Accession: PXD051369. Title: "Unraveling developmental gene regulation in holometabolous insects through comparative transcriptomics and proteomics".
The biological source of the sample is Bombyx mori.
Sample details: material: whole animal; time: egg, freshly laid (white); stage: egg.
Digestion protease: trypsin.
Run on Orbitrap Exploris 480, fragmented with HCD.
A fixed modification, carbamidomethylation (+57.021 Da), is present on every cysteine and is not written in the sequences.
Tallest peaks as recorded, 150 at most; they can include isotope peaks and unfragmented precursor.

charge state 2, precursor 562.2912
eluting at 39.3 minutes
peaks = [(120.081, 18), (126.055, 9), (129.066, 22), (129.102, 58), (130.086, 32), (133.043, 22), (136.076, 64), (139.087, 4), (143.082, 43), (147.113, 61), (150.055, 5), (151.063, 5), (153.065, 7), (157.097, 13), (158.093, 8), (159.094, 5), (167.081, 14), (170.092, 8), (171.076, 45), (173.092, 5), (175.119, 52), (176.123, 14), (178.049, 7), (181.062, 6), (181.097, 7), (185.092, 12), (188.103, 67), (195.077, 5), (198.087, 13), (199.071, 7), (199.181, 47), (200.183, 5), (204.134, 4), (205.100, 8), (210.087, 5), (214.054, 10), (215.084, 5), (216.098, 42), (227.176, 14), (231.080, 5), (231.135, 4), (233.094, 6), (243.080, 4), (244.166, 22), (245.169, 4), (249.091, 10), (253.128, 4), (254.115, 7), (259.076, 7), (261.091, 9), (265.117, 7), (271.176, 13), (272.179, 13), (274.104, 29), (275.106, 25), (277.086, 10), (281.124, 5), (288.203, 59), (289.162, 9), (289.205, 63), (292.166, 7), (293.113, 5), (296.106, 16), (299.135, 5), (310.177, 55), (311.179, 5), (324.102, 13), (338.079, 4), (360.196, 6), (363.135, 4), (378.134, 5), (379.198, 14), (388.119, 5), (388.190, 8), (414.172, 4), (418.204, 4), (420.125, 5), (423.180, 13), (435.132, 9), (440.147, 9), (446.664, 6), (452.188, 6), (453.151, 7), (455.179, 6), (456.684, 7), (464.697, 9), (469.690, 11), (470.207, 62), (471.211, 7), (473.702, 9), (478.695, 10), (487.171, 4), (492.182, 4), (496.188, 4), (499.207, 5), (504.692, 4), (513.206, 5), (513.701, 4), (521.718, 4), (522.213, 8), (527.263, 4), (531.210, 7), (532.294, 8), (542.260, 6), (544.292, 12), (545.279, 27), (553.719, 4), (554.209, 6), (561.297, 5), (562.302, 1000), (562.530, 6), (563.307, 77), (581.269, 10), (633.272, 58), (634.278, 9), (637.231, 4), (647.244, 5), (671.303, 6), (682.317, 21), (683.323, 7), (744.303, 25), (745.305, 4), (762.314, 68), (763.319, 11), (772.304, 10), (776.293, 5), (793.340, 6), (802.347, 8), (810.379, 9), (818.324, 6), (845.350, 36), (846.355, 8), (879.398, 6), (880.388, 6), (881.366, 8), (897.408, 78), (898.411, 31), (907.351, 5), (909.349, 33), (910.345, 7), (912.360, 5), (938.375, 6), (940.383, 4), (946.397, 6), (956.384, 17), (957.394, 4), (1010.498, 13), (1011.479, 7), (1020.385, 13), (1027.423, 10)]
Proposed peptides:
- ILSQTYENR (confidence 99%)
Monoisotopic mass: 1122.5669 Da
Mass error: +0.8 ppm
Share of listed intensity explained: 12%
Cleavages seen: 8 of 8
Precursor neutral mass: 1122.568 Da
Order taken from the database: none
Fragment annotation:
897.408 y7
136.076 imm. Y
175.119 y1
199.181 a2
898.411 y7 13C
682.317 y5
227.176 b2
176.123 y1 13C
1010.498 y8
581.269 y4
289.162 y2
810.379 y6
158.093 y1-17
683.323 y5 13C
879.398 y7-18
880.388 y7-17
200.183 a2 13C
418.204 y3
Likely interfering peptide: NTM[Oxidation]EYCYK [z=2] - y1 147.113, b2 216.098, y2 310.177, b3 363.135, y3 470.207, y4 633.272, y5 762.314, y6 909.349